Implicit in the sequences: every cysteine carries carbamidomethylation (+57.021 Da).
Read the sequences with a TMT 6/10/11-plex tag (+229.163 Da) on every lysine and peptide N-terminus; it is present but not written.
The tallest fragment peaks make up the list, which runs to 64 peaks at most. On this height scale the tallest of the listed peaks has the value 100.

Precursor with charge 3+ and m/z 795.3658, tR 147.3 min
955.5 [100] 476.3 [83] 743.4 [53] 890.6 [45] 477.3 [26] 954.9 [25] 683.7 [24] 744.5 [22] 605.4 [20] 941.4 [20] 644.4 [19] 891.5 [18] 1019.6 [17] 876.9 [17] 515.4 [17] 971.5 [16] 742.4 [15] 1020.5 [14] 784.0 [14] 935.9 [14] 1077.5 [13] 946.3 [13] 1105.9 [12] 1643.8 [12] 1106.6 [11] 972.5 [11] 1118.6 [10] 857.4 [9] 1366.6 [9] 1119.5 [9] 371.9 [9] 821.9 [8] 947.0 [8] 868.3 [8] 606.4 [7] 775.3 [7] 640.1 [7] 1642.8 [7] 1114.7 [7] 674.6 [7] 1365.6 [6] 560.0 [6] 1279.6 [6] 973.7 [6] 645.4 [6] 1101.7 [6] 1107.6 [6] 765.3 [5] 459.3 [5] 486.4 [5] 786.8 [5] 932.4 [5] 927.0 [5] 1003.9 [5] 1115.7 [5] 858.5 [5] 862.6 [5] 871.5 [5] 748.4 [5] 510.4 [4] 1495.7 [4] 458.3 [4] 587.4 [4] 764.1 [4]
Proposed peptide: AVDEVFESCFNDHEPFGR
Est. probability: 99%
Other possibilities: none in contention
Elemental formula: C102[13C]4H151N26[15N]O34S
Monoisotopic mass: 2383.0742 Da
Intensity explained: 62%
Bonds covered: 12 of 17
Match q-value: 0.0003
Organism: Homo sapiens
Precursor neutral mass: 2383.076 Da
Stretches of unproven order: A1-D3, F6-E7, P15-G17
Assigned peaks: y6^2 (371.9); y4-18 (458.3); y4-17 (459.3); y4 (476.3); y4 iso1 (477.3); y8^2 (486.4); b7^2 (510.4); b3 (515.4); y9^2 (560.0); y5-18 (587.4); y5 (605.4); y5 iso1 (606.4); b4 (644.4); b4 iso1 (645.4); y11^2 (683.7); y6 (742.4); b5 (743.4); b5 iso1 (744.5); y7 (857.4); y7 iso1 (858.5); b13^2 or b6 (890.6); y15^2 (935.9); b14^2 (954.9); y8 (971.5); y8 iso1 (972.5); b7 (1019.6); b7 iso1 (1020.5); b17^2 (1105.9); b8 (1106.6); b8 iso1 (1107.6); y9 (1118.6); y9 iso1 (1119.5); y11 (1365.6); b12 (1642.8)

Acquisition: This sample is of Homo sapiens origin. Experimental condition: run type: fraction series; strain: Jurkat; material: cells; health: T-cell acute lymphoblastic leukemia cell line; time: 4 hours; tmt channels: vehicle (DMSO) x3, ALV1 1 µM, ALV2 1 µM; fraction: 13. The peptides result from digestion with trypsin. The fragmentation method was CID, and the measurements were made on Orbitrap Fusion Lumos. Expect fragment mass errors of up to 0.5 m/z.